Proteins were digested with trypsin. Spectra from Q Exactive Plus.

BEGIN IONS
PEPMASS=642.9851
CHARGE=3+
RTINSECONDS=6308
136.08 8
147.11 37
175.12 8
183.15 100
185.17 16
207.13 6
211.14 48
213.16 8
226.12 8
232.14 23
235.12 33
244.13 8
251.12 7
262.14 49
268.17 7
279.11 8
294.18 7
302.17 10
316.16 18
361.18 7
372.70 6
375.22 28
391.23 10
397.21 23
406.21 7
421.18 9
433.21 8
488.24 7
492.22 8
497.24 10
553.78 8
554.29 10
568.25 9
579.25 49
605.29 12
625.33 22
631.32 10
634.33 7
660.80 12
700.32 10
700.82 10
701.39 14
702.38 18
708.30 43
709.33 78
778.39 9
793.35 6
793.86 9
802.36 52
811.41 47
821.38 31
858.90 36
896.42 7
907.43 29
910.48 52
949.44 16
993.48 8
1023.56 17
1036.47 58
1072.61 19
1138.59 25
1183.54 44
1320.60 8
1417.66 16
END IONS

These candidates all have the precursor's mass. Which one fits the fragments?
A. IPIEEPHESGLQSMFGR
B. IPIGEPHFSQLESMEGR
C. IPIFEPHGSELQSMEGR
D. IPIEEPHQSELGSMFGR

Best fit: B

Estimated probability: 0.99
What each peak is: 175.12 y1, 232.14 y2, 361.18 y3, 492.22 y4, 579.25 y5, 708.30 y6, 821.38 y7, 949.44 y8, 1036.47 y9, 1183.54 y10, 1320.60 y11, 660.80 y11^2, 1417.66 y12, 709.33 y12^2, 802.36 y14^2, 858.90 y15^2, 907.43 y16^2, 605.29 y16^3, 211.14 b2, 372.70 b7^2, 553.78 b10^2, 700.32 y12-18^2, 700.82 y12-17^2, 793.35 y14-18^2, 183.15 a2, 235.12 PH internal, 268.17 PIG internal, 397.21 PIGE internal, 421.18 GEPH internal, 631.32 PIGEPH internal, 793.86 y14-18^2 13C